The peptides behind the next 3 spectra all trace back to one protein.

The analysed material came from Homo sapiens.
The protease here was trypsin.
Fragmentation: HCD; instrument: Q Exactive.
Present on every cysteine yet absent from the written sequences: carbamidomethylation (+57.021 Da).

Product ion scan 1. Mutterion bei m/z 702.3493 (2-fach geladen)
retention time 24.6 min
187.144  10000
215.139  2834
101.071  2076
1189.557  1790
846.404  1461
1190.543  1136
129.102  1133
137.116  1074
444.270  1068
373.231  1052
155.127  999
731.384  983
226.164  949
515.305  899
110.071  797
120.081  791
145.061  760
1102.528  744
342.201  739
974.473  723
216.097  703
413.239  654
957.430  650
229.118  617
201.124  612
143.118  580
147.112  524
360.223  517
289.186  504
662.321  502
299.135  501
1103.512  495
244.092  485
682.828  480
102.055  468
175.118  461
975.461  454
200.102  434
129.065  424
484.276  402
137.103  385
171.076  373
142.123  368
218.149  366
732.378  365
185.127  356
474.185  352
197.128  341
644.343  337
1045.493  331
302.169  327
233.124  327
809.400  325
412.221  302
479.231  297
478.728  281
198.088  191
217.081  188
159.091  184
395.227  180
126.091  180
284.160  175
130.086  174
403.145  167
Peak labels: 187.144: a2; 215.139: b2; 101.071: Imm-Q; 1189.557: y12; 846.404: y8; 137.116: y1-H2O; 444.270: y4; 373.231: y3; 155.127: y1; 731.384: y7; 226.164: y2; 515.305: y5; 120.081: Imm-F; 145.061: int SG; 1102.528: y11; 974.473: y9; 216.097: int SGA; 957.430: y9-NH3; 201.124: int LS; 244.092: int QD; 102.055: Imm-E; 200.102: int AQ; 129.065: int GA; 197.128: b2-H2O; 644.343: y6; 1045.493: y10; 302.169: b3; 412.221: b5-H2O; 479.231: y9-NH3 2+; 478.728: y9-H2O 2+; 198.088: int SGA-H2O; 217.081: int SE; 284.160: b3-H2O; 403.145: int DSEA
Possible peptides:
1) TLSGAQDSEAAFAK[+8.0142]	99%

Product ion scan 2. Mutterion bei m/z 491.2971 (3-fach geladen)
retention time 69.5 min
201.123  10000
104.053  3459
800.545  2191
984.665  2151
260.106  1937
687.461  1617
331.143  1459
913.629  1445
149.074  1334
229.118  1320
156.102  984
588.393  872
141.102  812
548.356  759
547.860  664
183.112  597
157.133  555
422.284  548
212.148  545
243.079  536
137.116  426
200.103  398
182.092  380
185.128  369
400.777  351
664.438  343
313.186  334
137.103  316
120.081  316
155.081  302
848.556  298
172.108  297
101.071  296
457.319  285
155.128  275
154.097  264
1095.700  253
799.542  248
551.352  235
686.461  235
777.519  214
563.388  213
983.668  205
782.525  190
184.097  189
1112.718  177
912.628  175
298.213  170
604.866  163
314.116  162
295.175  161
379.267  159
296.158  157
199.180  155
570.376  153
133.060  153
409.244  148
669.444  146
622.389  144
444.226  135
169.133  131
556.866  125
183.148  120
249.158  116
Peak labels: 201.123: a2; 104.053: Imm-M; 800.545: y7; 984.665: y9; 260.106: int MQ; 687.461: y6; 331.143: int MQA; 913.629: y8; 229.118: b2; 588.393: y5; 548.356: y10-NH3 2+; 157.133: int AL-CO; 422.284: y4; 212.148: y2; 137.116: y1-H2O; 200.103: int QA; 185.128: int AL; 400.777: y7 2+; 313.186: int QAL; 172.108: int QA-CO; 101.071: Imm-Q; 457.319: y8 2+; 155.128: y1; 1095.700: y10-NH3; 1112.718: y10; 298.213: int ALL; 379.267: int LVR[+10.0083]; 622.389: y11 2+; 444.226: int IMQA; 556.866: y10 2+
Possible peptides:
1) DIMQALLVR[+10.0083]PLGK[+8.0142]	99%

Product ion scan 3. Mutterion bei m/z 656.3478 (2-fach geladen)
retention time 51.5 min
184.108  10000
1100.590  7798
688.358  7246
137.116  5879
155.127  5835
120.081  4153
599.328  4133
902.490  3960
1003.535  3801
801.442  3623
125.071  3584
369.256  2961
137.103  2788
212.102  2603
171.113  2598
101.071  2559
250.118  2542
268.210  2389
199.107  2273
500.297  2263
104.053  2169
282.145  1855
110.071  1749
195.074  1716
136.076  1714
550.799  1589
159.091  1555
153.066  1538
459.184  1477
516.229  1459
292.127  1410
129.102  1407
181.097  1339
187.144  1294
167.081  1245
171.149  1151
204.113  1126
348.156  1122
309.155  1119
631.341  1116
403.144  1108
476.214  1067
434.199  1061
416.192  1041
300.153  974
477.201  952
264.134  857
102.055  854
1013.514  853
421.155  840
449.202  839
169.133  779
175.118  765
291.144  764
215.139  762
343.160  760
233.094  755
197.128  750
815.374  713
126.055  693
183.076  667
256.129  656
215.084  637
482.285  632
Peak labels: 184.108: a2; 1100.590: y10; 688.358: y6; 137.116: y1-H2O; 155.127: y1; 599.328: y11 2+; 902.490: y8; 1003.535: y9; 801.442: y7; 369.256: y3; 212.102: b2; 171.113: int IG; 268.210: y2; 199.107: int PT; 500.297: y4; 104.053: Imm-M; 282.145: int PTT-H2O; 195.074: b2-NH3; 550.799: y10 2+; 292.127: b3-NH3; 181.097: int PT-H2O; 187.144: int TI-CO; 309.155: b3; 631.341: y5; 300.153: int PTT; 421.155: int GMMT; 291.144: b3-H2O; 215.139: int TI; 233.094: int MT; 197.128: int TI-H2O; 215.084: int MT-H2O; 482.285: y4-H2O
Possible peptides:
1) NPPTTIGMMTLK[+8.0142]	99%

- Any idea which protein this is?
  Telomeric repeat-binding factor 2 (TERF2, Q15554).

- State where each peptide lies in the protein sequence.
  DIMQALLVRPLGK (123-135), NPPTTIGMMTLK (320-331), TLSGAQDSEAAFAK (336-349).

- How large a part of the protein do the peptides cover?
  Together they cover 39 out of 542 residues (7%).